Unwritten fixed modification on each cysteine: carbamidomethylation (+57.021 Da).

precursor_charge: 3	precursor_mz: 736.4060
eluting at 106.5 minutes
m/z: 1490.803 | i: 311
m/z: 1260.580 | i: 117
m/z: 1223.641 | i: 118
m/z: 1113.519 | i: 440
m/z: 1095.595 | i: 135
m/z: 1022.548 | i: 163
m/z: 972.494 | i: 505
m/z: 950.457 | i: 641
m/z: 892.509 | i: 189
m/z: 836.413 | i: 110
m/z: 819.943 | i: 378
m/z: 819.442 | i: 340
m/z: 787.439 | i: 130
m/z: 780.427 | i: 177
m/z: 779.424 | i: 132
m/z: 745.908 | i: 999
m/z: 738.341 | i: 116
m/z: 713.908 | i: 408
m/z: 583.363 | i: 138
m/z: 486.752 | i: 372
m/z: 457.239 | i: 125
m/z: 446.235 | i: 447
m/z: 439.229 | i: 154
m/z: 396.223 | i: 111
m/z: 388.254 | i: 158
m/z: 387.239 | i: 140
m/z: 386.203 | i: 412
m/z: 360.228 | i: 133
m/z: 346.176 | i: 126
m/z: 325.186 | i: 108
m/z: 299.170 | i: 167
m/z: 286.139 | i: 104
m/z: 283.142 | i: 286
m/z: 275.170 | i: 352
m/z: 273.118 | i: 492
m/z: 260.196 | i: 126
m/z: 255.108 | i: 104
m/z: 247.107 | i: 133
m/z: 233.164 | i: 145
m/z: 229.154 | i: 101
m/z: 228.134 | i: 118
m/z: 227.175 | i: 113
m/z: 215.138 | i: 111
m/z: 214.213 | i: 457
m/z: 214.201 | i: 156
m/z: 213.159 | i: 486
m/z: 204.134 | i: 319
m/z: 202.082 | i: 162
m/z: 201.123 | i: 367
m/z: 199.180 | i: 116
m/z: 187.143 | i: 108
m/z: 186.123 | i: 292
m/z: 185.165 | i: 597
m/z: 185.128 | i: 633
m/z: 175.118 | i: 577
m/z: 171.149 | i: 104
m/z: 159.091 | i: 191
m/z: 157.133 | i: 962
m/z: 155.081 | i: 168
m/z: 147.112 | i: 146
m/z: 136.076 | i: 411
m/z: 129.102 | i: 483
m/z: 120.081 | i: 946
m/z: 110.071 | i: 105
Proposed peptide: AINSAIFPGLQGGPLM[Oxidation]HVIAGK
Probability: 0.99
Formula: C100H163N27O27S
Calculated mass: 2206.1932 Da
Precursor mass error: +1.3 ppm
Explained intensity: 49%
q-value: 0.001
Observed mass: 2206.196 Da
Peaks accounted for: 110.07 immonium H; 120.08 immonium F; 129.10 y(1)-H2O; 147.11 y(1); 157.13 a(2); 185.13 b(2); 186.12 y(2)-H2O; 204.13 y(2); 255.11 int. NSA-H2O; 273.12 int. NSA; 275.17 y(3); 299.17 b(3); 325.19 int. GGPL; 386.20 b(4); 388.25 y(4); 396.22 int. PGLQ; 439.23 b(5)-H2O; 457.24 b(5); 713.91 y(15)-CH4SO++; 745.91 y(15)++; 787.44 y(16)-CH4SO++; 819.44 y(16)++; 819.94 y(16)++ isotope; 1095.60 y(11); 1223.64 y(12); 1490.80 y(15)

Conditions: The proteins were cleaved with trypsin. Which instrument? Q Exactive HF.